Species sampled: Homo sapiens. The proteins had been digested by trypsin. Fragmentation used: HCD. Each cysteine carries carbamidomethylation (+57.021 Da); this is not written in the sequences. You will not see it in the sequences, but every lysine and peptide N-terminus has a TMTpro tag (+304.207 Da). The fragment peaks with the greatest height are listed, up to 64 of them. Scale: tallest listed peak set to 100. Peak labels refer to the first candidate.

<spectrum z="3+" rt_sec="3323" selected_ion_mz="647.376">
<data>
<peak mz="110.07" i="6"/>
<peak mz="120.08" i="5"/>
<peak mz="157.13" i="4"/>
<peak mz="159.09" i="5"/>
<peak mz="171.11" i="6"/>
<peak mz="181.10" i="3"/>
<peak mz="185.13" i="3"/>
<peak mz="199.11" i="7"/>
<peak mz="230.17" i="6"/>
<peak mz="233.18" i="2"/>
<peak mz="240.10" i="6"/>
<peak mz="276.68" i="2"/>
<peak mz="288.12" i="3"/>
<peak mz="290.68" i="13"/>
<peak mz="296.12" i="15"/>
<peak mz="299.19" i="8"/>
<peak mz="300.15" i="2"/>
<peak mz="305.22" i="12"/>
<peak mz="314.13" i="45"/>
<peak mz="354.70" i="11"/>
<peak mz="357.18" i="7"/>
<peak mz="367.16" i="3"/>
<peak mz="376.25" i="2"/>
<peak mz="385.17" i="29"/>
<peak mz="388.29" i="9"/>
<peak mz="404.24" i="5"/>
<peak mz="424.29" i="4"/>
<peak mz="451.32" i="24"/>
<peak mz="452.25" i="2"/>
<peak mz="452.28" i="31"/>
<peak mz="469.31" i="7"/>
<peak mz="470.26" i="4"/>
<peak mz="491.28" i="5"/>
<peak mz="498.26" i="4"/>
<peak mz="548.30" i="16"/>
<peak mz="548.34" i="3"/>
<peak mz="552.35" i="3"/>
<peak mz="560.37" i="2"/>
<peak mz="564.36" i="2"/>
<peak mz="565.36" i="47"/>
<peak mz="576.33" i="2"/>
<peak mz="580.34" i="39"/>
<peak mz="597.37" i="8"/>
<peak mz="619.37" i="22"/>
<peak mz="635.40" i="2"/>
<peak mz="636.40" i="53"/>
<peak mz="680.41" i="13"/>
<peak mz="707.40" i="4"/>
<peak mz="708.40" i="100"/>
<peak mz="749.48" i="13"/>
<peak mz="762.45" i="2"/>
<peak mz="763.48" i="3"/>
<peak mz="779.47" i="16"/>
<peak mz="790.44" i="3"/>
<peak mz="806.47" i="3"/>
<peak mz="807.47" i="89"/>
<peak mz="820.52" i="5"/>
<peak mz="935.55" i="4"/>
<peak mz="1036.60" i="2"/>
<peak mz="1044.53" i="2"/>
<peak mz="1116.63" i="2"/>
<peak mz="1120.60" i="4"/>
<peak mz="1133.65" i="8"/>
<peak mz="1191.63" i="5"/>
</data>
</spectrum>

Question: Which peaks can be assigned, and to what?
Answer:
* 451.32 = y1
* 565.36 = y2
* 636.40 = y3
* 749.48 = y4
* 820.52 = y5
* 935.55 = y6
* 1036.60 = y7
* 1133.65 = y8
* 452.28 = b1
* 580.34 = b2
* 708.40 = b3
* 807.47 = b4
* 1120.60 = b7
* 1191.63 = b8
* 548.34 = y2-NH3
* 619.37 = y3-NH3
* 1116.63 = y8-NH3
* 790.44 = b4-NH3
* 424.29 = a1
* 552.35 = a2
* 680.41 = a3
* 779.47 = a4
* 157.13 = AL-CO internal
* 171.11 = PT-CO internal
* 181.10 = PT-H2O internal
* 185.13 = AL internal
* 199.11 = PT internal
* 288.12 = TDA internal
* 296.12 = PTD-H2O internal
* 300.15 = DAL internal
* 314.13 = PTD internal
* 385.17 = PTDA internal
* 498.26 = PTDAL internal
* 120.08 = immonium F
* 305.22 = tag ion

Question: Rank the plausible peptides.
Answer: FQQVPTDALANK
Conf.: high
Not ruled out: none found

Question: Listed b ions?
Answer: b1, b2, b3, b4, b7 and b8.